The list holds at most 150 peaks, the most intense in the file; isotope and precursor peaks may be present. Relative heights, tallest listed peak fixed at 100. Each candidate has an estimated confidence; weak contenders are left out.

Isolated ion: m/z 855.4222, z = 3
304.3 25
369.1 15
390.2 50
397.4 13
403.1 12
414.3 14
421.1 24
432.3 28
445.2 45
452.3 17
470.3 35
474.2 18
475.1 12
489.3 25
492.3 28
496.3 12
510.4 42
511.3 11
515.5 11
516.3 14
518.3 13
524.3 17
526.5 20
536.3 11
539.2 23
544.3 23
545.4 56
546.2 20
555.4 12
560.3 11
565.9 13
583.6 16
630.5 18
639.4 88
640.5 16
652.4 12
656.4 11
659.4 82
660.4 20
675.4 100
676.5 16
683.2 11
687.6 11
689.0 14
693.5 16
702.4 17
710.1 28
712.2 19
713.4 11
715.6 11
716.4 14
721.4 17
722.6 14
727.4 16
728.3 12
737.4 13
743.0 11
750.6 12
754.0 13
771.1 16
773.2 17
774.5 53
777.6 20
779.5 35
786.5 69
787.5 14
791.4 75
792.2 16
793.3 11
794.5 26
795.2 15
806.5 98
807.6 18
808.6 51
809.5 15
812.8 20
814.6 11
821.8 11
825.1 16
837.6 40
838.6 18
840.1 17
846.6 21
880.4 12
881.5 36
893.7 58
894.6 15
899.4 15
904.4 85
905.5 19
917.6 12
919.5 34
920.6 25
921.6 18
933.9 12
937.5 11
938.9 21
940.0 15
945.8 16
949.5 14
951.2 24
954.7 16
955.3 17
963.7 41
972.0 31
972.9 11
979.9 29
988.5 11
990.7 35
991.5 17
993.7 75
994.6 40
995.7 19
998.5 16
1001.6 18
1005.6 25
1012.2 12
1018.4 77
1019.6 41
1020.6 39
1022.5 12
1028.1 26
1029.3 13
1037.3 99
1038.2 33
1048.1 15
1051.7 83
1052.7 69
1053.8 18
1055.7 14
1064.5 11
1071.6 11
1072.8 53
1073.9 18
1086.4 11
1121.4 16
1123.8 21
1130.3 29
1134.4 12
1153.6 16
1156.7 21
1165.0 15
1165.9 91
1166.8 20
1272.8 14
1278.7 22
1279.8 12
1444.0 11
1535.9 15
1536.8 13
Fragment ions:
421.1,b_4
474.2,b_5-H2O
492.3,b_5
524.3,y_4
545.4,y_9++
639.4,y_5
640.5,y_5 isotope
808.6,y_15++
893.7,y_17++
949.5,b_10
951.2,y_18++
963.7,b_20++
990.7,y_8
1037.3,y_20++
1072.8,y_21++
1121.4,b_12
1130.3,y_22++
1165.9,y_23++
Best candidate: SFADAN[+0.9840]GDGIGDLAGIVDHVDHLVR, 85%; else other, 15%
Mods: deamidation on N6
Formula: C110H170N32O39
Cleavages seen: 12 of 24
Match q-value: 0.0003
Precursor neutral mass: 2563.245 Da
Residues whose order the peaks leave open: S1-F2, N6-G7, G9-I10, G11-D12, L13-I16, D18-V20, H22-R25

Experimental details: The sample analysed here came from Cutibacterium granulosum DSM 20700. enzyme=trypsin. Instrument = Orbitrap Fusion Lumos; fragmentation = CID. MS2 resolution: low (0.5 m/z tolerance).